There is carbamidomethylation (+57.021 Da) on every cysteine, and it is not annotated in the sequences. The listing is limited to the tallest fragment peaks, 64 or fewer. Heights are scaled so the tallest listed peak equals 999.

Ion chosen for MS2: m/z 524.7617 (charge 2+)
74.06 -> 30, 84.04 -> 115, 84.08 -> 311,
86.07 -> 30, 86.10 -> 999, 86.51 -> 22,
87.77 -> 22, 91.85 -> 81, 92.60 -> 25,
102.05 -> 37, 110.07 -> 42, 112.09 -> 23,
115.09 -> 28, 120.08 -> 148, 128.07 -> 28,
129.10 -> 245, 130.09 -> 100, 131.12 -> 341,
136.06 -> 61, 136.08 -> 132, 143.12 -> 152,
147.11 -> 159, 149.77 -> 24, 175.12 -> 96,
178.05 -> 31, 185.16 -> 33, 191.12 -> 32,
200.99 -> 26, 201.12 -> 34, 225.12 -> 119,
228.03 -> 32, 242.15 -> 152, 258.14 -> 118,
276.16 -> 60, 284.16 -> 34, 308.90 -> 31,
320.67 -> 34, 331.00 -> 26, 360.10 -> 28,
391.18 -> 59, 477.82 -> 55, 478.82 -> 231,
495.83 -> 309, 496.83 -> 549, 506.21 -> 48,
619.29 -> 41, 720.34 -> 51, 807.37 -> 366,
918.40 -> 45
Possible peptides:
- LQSTLDDEK 99%
Modified residues: none
Elemental formula: C43H73N11O19
Theoretical neutral mass: 1047.5084 Da
Matched intensity: 53%
Cleavages seen: 7 of 8
Stretches of unproven order: L1-Q2
Identified fragments:
ion	m/z
y1 +K	147.11
y2 +E	276.16
y3 +D	391.18
y4 +D	506.21
y5 +L	619.29
y6 +T	720.34
y7 +S	807.37
b2 +LQ	242.15
y1-H2O	129.10
y1-NH3	130.09
y2-H2O	258.14
y8-NH3	918.40
b2-NH3	225.12
internal DDE	360.10
imm. T	74.06
imm. E-H2O	84.04
imm. K-NH3	84.08
imm. L/I	86.10
imm. E	102.05

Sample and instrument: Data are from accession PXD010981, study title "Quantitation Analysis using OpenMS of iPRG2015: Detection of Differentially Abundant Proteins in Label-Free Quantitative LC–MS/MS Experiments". Organism(s): Saccharomyces cerevisiae. Benchmark study testing how statistical analysis affects the detection of differentially abundant proteins in label-free LC-MS/MS. Four samples with a constant yeast tryptic digest background were spiked with six proteins at different known amounts, and each sample was analysed in three acquisitions. This project holds the OpenMS analysis exported to mzTab. Yeast tryptic digest (200 ng) spiked with six protein digests; reduced, iodoacetamide-alkylated, trypsin digested; 110 min C18 nanoLC gradient on Easy-nLC 1000; Q Exactive DDA top-10 HCD, profile mode. The sample: strain: S288c (ATCC 204508); material: tryptic digest of whole cells with spiked-in protein digests; spike-in mixture: sample 1. The digestion used trypsin. Tandem mass spectra were obtained on Q Exactive by means of HCD fragmentation.